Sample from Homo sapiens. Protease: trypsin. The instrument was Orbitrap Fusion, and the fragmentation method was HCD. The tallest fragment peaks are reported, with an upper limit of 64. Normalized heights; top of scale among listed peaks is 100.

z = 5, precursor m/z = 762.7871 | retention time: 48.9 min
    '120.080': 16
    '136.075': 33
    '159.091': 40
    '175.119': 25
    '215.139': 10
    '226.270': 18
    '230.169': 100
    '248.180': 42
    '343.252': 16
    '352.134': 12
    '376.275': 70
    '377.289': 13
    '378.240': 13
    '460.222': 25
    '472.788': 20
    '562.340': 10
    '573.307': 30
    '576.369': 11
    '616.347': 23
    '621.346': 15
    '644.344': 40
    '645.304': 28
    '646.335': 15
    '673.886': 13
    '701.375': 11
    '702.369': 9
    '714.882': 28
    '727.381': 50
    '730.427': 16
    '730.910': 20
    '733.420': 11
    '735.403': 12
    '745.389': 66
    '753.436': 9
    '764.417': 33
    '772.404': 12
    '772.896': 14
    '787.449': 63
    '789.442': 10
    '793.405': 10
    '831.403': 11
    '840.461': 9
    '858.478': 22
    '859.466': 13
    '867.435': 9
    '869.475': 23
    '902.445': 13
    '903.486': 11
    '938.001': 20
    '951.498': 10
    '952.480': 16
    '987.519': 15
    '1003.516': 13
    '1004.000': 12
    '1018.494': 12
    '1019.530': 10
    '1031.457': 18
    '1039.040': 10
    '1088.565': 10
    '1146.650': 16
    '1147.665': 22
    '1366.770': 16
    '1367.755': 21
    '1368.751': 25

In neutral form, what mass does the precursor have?
Taking the proton mass 1.00728 off the m/z and then multiplying by 5 gives 3808.899 Da.

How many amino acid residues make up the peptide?
28 residues.

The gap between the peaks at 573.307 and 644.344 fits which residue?
Delta = 71.037; match: alanine (A) (residue mass 71.037).

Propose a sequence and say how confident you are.
[TMT6plex]-DDIATIETSEQTAEAMHYDISK[TMT6plex]DPNAEK[TMT6plex]
ID confidence: very high

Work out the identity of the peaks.
230.169: tag ion
376.275: y1
745.389: b5
787.449: y5
727.381: b5-H2O
644.344: b4
136.075: immonium Y
573.307: b3
460.222: b2
869.475: y11++
616.347: a4
858.478: b6
938.001: y12++
730.427: y9++
987.519: b7
1003.516: y13++
673.886: y8++
1039.040: y14++
793.405: y17+++
1088.565: b8
840.461: b6-H2O

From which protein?
Little elongation complex subunit 2 (ICE2, Q659A1), residues 244 to 271.

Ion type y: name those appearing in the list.
y1, y5, y8, y9, y11, y12, y13, y14 and y17.

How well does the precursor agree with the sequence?
The expected m/z is 762.7857, making the error +1.8 ppm.

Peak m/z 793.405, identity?
m/z 793.405 = y17+++; the last 17 residues (TAEAMHYDISKDPNAEK), charge 3+.